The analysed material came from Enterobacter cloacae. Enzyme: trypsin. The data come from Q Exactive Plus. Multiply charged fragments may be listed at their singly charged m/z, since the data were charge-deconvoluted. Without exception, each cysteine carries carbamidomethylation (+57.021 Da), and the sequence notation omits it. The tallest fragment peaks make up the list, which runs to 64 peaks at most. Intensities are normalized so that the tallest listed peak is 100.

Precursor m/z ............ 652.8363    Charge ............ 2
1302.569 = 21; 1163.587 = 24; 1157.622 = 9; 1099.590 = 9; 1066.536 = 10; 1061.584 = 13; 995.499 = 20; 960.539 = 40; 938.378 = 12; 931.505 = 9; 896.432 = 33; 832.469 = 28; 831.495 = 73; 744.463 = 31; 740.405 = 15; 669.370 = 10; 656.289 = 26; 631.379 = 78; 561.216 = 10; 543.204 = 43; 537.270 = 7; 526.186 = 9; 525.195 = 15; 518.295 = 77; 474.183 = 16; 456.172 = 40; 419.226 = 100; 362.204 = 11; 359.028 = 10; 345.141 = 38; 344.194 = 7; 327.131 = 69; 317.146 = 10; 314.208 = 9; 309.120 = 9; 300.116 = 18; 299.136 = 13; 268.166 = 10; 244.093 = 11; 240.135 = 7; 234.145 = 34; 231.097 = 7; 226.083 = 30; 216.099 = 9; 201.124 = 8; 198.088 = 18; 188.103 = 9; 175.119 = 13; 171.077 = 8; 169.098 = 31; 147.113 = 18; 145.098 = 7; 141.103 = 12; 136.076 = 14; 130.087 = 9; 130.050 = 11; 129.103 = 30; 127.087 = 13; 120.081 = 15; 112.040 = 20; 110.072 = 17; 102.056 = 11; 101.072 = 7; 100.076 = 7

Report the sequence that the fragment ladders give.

For the precursor at m/z 652.8363 in charge state 2+, the neutral mass is 1303.658 Da.

Reading from the C-terminal end, the y series starts at water plus a proton (19.018):
y1 147.113: +128.095 = K
y2 234.145: +87.032 = S
y3 362.204: +128.059 = Q
y4 419.226: +57.022 = G
y5 518.295: +99.069 = V
y6 631.379: +113.084 = L/I
y7 744.463: +113.084 = L/I
y8 831.495: +87.032 = S
y9 960.539: +129.044 = E
y10 1061.584: +101.045 = T
Going from the last y ion to the whole peptide (MH+): 243.08 = perhaps D + Q, or E + N, or G + W (order unknown)

b series from the N-terminal end, starting value H+ (1.007):
b1 130.050: +129.043 = a gap consistent with E
b2 244.093: +114.043 = N
b3 345.141: +101.048 = T
b4 474.183: +129.042 = E
b5 561.216: +87.033 = S

What the steps support is (129.043 Da)NTESLLVGQSK; they leave the rest open. I and L are not distinguished.

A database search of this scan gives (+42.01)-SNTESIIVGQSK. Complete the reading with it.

(+42.01)-S weighs 129.043, for the gap of 129.043.
The whole peptide comes to 1303.662 Da, against 1303.658 measured.

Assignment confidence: confident
Labelled peaks: 147.113: y(1), 234.145: y(2), 362.204: y(3), 419.226: y(4), 518.295: y(5), 631.379: y(6), 744.463: y(7), 831.495: y(8), 960.539: y(9), 1061.584: y(10), 130.050: b(1), 244.093: b(2), 345.141: b(3), 474.183: b(4), 561.216: b(5), 129.103: y(1)-H2O, 130.087: y(1)-NH3, 344.194: y(3)-H2O, 1157.622: y(11)-H2O, 226.083: b(2)-H2O, 327.131: b(3)-H2O, 456.172: b(4)-H2O, 543.204: b(5)-H2O, 656.289: b(6)-H2O, 102.056: a(1), 216.099: a(2), 317.146: a(3), 201.124: int. SI, 231.097: int. TE, 314.208: int. SII, 101.072: imm Q